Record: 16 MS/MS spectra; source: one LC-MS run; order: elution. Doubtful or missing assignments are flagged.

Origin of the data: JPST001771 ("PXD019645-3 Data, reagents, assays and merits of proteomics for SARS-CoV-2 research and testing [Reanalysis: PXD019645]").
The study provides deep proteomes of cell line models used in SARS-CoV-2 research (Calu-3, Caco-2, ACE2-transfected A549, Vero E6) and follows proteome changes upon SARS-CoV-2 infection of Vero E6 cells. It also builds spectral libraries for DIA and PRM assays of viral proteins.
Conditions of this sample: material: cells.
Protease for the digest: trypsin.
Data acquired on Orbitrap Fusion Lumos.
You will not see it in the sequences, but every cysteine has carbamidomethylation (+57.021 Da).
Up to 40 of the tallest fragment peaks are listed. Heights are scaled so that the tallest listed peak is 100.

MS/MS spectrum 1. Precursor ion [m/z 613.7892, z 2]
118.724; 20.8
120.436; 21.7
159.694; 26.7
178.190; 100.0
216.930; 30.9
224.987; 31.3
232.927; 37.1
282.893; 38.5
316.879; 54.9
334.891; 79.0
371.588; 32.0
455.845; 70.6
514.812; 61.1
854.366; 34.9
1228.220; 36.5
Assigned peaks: none made
Proposed peptide: unidentified

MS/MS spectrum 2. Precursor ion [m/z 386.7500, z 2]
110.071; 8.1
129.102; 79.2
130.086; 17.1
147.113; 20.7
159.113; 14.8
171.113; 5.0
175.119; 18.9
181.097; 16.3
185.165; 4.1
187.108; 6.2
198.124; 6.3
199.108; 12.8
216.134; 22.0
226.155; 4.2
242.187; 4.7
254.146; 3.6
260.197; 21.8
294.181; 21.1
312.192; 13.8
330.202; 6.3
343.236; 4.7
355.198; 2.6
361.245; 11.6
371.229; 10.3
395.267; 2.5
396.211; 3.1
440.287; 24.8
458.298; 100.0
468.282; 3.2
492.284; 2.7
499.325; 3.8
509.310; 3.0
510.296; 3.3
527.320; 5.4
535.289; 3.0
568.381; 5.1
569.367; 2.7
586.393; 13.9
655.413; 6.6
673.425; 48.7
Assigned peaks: 129.10 y1-18 | 130.09 y1-17 | 147.11 y1 | 216.13 y2-18 | 440.29 b4 | 655.41 y6-18 | 673.43 y6
Proposed peptide: VNLLVSK, tentative; alternatively KPTISVK, doubtful; alternatively VLNVSIK, doubtful
Different peptides fit this precursor.

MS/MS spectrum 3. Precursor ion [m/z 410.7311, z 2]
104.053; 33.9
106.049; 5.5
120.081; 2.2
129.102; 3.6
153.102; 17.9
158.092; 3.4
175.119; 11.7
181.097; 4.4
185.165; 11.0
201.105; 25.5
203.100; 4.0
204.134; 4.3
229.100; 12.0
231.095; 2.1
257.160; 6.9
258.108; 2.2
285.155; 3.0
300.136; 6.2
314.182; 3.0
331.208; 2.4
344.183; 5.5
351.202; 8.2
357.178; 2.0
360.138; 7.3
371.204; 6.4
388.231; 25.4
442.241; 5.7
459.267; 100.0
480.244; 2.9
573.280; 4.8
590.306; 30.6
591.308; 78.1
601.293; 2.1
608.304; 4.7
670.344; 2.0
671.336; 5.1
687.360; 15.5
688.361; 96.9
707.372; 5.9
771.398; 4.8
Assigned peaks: 120.08 immonium F | 129.10 y1-18 | 185.17 a2 | 204.13 y2 | 351.20 y3 | 480.24 y4 | 608.30 y5 | 707.37 y6
Proposed peptide: IVQEFGK, fairly confident

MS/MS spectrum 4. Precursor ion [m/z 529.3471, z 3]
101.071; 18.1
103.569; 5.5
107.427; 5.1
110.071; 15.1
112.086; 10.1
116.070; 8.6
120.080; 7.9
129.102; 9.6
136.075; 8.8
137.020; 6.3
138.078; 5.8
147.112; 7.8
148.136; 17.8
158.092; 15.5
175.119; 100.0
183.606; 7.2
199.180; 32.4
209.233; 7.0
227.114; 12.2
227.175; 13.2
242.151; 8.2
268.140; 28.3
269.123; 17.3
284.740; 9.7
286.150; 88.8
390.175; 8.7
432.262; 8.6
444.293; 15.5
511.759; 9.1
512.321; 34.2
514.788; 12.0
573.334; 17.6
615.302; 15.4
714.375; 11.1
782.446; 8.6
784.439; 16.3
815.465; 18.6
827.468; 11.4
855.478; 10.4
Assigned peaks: none made
Proposed peptide: unidentified

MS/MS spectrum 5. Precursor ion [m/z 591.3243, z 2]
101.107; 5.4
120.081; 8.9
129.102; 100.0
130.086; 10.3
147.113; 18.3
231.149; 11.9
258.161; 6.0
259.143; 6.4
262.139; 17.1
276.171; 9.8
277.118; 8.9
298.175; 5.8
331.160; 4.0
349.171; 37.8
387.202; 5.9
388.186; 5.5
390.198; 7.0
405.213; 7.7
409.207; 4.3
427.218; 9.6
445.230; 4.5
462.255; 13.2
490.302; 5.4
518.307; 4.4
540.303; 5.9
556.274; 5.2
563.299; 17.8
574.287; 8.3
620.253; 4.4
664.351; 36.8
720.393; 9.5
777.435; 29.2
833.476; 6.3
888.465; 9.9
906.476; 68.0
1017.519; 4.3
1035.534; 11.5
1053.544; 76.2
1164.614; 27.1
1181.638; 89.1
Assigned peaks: none made
Proposed peptide: unknown

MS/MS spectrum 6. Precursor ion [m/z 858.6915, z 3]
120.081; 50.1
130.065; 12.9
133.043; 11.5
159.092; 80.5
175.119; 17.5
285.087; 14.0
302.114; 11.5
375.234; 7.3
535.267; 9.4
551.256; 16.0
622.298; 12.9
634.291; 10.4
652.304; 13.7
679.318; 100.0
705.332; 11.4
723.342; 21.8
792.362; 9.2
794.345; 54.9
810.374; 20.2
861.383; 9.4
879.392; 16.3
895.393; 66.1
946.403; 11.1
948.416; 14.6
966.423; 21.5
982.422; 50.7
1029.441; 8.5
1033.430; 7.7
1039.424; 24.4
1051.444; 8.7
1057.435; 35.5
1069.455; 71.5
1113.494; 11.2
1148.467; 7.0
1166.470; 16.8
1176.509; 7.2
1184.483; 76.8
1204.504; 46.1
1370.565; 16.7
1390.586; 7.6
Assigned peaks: none made
Proposed peptide: no confident match

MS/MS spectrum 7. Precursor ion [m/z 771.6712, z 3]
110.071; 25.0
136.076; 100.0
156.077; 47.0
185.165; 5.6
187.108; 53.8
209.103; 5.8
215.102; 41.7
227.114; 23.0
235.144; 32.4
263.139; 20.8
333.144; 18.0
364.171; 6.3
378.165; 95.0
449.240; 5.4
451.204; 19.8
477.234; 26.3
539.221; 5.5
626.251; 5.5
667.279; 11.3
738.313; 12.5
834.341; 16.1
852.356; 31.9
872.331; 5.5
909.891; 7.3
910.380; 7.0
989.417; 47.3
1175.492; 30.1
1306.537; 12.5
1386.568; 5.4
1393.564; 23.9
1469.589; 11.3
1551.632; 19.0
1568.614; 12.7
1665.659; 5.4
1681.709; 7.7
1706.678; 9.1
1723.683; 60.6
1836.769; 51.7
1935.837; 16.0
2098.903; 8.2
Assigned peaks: none made
Proposed peptide: not identified

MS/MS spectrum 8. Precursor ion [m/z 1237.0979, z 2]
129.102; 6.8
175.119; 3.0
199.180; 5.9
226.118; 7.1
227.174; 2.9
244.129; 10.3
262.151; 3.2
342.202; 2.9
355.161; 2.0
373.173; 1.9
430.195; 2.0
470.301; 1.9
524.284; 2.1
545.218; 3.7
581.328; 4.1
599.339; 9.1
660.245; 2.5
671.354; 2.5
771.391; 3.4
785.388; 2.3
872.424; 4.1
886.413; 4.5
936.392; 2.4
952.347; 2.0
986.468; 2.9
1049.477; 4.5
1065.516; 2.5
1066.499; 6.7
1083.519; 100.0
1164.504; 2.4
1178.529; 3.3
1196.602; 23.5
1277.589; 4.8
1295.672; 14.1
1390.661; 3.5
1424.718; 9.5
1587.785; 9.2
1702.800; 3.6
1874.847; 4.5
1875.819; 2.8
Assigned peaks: 175.12 y1 | 199.18 a2 | 227.17 b2 | 244.13 DK internal | 262.15 y2 | 342.20 b3 | 355.16 DKE-18 internal | 373.17 DKE internal | 430.20 DKEG internal | 470.30 b4 | 524.28 y4 | 581.33 b5-18 | 599.34 b5 | 671.35 y5 | 771.39 b7 | 785.39 y6 | 872.42 y7 | 886.41 b8 | 986.47 y8 | 1049.48 b9 | 1065.52 y9-18 | 1066.50 y18^2+ | 1083.52 y9 | 1178.53 b10 | 1196.60 y10 | 1277.59 b11 | 1295.67 y11 | 1390.66 b12 | 1424.72 y12 | 1587.79 y13 | 1702.80 y14 | 1874.85 y16
Proposed peptide: IIDKEGDDYEVIPNSNFYVSR, confident

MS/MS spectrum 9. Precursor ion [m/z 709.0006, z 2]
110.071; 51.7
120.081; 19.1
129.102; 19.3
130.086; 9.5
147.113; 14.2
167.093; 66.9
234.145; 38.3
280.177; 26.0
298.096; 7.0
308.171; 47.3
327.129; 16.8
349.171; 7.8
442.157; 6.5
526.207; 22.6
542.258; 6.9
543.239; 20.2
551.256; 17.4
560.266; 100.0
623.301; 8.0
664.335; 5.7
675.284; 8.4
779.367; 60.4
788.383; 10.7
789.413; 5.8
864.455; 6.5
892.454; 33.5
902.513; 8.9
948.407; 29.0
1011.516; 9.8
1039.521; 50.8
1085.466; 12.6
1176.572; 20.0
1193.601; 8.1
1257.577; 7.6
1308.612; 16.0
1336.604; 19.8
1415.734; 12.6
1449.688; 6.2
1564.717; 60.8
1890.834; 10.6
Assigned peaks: none made
Proposed peptide: unknown

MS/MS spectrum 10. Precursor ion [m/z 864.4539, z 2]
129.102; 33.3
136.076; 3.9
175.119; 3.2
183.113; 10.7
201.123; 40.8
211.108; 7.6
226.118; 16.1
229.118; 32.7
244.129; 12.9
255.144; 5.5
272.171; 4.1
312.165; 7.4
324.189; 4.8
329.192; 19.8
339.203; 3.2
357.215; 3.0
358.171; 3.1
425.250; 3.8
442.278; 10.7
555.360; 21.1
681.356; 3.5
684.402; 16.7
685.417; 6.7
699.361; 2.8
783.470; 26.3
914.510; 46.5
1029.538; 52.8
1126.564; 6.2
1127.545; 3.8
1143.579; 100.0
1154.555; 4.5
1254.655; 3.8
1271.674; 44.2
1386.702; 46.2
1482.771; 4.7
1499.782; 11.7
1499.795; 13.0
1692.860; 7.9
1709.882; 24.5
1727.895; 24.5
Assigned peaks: none made
Proposed peptide: none found

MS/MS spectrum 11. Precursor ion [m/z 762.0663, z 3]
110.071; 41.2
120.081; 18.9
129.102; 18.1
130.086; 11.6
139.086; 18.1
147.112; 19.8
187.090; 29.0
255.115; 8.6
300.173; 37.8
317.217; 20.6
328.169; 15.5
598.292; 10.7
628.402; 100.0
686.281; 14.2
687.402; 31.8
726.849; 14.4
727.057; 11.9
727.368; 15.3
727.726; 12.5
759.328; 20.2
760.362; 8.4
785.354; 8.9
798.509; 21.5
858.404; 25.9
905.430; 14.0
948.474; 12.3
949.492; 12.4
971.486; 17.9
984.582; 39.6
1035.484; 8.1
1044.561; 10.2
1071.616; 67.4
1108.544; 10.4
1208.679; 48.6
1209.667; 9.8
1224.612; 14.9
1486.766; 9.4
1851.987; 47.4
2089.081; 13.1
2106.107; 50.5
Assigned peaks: none made
Proposed peptide: no confident match

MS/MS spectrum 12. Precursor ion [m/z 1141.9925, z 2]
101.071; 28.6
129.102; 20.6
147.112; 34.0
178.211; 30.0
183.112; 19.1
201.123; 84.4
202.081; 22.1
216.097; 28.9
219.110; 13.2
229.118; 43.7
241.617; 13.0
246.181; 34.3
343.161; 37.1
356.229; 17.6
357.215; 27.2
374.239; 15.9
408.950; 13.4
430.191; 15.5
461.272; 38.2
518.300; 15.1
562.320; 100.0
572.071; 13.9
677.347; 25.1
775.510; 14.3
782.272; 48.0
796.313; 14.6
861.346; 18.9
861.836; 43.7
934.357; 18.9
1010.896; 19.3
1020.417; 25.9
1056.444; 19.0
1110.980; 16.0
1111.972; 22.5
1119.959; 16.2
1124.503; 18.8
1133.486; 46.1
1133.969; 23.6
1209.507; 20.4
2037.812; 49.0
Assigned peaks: none made
Proposed peptide: none found

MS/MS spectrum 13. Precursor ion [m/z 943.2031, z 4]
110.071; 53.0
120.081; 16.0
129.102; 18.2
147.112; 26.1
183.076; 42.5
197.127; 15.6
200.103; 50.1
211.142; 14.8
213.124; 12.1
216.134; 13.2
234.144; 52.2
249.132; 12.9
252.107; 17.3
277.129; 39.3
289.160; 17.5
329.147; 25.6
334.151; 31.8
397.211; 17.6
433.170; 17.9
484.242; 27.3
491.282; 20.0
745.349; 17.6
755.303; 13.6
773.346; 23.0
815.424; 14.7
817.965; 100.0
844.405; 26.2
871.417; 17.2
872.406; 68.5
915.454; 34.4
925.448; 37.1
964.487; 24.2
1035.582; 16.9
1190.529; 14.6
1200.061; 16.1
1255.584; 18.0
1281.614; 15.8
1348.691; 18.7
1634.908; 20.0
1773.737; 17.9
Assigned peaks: none made
Proposed peptide: unknown

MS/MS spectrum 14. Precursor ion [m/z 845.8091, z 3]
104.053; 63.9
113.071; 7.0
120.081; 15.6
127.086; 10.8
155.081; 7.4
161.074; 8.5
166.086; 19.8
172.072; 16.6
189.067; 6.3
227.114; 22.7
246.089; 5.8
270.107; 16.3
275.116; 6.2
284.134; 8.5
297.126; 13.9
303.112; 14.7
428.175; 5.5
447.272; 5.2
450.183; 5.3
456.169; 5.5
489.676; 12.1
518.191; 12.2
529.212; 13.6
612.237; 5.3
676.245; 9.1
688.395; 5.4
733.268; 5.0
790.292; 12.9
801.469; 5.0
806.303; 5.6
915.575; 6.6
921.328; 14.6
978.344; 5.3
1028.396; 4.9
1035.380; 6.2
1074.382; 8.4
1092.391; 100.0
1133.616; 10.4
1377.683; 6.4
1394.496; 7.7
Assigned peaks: none made
Proposed peptide: not identified

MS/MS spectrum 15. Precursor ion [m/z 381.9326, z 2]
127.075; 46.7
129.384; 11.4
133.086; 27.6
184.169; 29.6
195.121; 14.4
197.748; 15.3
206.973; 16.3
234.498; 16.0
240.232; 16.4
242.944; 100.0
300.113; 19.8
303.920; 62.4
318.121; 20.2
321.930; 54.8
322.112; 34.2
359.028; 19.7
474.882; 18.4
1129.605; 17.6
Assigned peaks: none made
Proposed peptide: unassigned

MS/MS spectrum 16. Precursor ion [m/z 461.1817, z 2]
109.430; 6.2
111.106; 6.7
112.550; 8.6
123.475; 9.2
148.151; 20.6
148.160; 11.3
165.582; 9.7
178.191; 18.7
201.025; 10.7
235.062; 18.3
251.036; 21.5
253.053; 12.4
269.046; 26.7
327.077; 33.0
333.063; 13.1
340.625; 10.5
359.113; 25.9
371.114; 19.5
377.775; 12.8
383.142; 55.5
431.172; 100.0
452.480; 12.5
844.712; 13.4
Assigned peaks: none made
Proposed peptide: no confident match